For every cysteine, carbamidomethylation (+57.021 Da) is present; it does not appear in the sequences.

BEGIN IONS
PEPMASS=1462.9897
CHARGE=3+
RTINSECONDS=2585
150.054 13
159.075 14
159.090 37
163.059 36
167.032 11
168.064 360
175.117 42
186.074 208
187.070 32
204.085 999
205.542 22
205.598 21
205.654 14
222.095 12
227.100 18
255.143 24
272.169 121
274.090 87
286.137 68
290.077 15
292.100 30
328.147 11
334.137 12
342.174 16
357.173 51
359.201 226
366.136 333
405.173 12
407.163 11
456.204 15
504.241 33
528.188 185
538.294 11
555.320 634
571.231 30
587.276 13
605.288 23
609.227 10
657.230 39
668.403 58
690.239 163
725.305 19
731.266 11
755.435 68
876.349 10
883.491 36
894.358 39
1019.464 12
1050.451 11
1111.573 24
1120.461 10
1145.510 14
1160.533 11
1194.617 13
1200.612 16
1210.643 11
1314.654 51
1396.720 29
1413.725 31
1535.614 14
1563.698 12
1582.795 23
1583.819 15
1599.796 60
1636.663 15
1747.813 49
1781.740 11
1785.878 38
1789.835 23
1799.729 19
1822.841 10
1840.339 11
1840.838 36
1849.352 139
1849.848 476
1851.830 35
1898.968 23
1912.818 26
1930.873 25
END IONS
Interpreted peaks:
159.075 → a2
159.090 → W immonium
168.064 → HexNAc-2H2O oxonium
175.117 → y1
186.074 → HexNAc-H2O oxonium
187.070 → b2
204.085 → HexNAc oxonium
227.100 → int(EP)
255.143 → y2-NH3
272.169 → y2
286.137 → b3
290.077 → int(CE)
328.147 → int(PET)
342.174 → y3-NH3
357.173 → b4
359.201 → y3
366.136 → HexHexNAc oxonium
456.204 → int(PETQ)
504.241 → b5
528.188 → Hex2HexNAc oxonium
538.294 → y5-NH3
555.320 → y5
571.231 → int(PETQD)
587.276 → b6-H2O
605.288 → b6
668.403 → y6
755.435 → y7
876.349 → b8-H2O
883.491 → y8
894.358 → b8
1111.573 → y10
1120.461 → b10
1210.643 → y11
1396.720 → y12
1535.614 → b14
1582.795 → y13
1636.663 → b15
1747.813 → Y0²⁺
1799.729 → b16
1849.352 → Y1²⁺
1849.848 → Y1²⁺+i
1912.818 → b17
Proposed sequence: DAVAFTCEPETQDATYLWWVNNQSLPVSPR carrying about 892 Da of N-glycan of unsettled composition
Confidence: very likely
Observed mass: 4385.947 Da

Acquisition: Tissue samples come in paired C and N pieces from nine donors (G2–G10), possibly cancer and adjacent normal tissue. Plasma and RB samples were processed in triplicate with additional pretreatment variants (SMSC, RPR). The protease used was trypsin. Dissociation method: HCD.